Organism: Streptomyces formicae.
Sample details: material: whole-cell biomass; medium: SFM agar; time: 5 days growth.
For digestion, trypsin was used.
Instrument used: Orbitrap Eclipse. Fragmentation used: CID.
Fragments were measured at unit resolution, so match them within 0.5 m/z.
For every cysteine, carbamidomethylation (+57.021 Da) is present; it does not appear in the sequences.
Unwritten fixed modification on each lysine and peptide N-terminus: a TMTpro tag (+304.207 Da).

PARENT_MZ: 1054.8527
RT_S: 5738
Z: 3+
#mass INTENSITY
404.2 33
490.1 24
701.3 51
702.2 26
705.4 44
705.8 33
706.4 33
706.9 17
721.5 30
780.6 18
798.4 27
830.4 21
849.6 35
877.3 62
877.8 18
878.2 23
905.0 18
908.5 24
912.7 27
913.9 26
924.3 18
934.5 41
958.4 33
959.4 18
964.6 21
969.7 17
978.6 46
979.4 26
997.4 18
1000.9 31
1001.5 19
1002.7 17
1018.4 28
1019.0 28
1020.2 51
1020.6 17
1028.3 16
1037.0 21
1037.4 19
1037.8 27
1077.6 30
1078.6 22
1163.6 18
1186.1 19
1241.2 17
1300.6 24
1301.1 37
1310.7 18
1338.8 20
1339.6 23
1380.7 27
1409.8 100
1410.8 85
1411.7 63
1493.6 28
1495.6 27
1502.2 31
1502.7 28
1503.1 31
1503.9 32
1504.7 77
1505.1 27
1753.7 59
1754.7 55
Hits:
1) VIGFQEVFNAPYFCQVQ[Deamidated]EPEHYR 0.55
2) VIGFQEVFNAPYFCQ[Deamidated]VQEPEHYR 0.35
3) VIGFQEVFNAPYFCQVQEPEHYR isolated at M+1 0.05
From protein: N-carbamoylputrescine amidase / Omega amidase (Nit2-like protein) (KY5_6701, A0A291QJ17)
Residues: 39-61
Precursor neutral mass: 3161.536 Da
Annotation for the leading candidate: [(1409.8, "b10"), (1410.8, "b10 M+1"), (877.3, "y13^2"), (1753.7, "y13"), (1754.7, "y13 M+1"), (701.3, "y5"), (978.6, "b6"), (705.4, "b10^2"), (849.6, "b5"), (404.2, "b1"), (1077.6, "b7"), (721.5, "b4"), (1493.6, "y11"), (702.2, "y5 M+1"), (979.4, "b6 M+1"), (1078.6, "b7 M+1"), (830.4, "y6"), (1338.8, "b9"), (959.4, "y7"), (969.7, "y15^2")]